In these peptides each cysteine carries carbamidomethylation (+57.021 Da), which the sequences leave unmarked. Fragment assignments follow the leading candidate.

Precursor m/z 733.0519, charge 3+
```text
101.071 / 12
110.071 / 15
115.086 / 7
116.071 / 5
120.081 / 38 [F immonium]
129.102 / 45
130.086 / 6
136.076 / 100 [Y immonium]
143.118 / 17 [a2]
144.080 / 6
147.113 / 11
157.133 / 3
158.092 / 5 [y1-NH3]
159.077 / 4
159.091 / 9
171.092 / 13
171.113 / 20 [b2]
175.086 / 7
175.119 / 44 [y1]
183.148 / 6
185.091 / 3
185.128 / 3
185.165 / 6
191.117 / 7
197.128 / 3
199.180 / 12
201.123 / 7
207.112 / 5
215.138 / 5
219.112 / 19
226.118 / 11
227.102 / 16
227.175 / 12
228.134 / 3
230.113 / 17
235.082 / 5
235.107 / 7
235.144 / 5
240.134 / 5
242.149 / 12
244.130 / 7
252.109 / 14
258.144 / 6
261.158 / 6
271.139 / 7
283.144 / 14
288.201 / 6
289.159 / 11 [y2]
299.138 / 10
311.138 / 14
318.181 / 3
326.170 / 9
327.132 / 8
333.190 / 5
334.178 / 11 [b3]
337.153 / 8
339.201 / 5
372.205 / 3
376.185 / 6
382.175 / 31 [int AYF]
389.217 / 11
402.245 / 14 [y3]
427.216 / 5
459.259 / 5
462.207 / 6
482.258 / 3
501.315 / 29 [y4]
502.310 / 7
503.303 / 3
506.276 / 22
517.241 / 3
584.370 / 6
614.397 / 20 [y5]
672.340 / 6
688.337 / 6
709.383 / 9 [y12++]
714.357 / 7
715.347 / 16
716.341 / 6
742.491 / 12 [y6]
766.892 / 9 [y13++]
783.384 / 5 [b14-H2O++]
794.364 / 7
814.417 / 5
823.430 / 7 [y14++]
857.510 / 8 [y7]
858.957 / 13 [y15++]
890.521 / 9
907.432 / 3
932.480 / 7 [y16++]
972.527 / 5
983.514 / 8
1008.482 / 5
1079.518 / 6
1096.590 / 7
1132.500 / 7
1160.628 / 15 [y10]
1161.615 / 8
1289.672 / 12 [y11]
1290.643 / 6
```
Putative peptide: VAYFALDKESTDDKIVLNR
ID confidence: near certain
Mass error: -4.0 ppm
Protein: glutamine--tRNA ligase (NCU07926, Q7S9Z2)
Residues: 622-640
Order not fixed by the main ion series: V1-A2, S10-D12

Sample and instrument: Taxon: Neurospora crassa. The protease used was trypsin. The spectra were recorded on Q Exactive.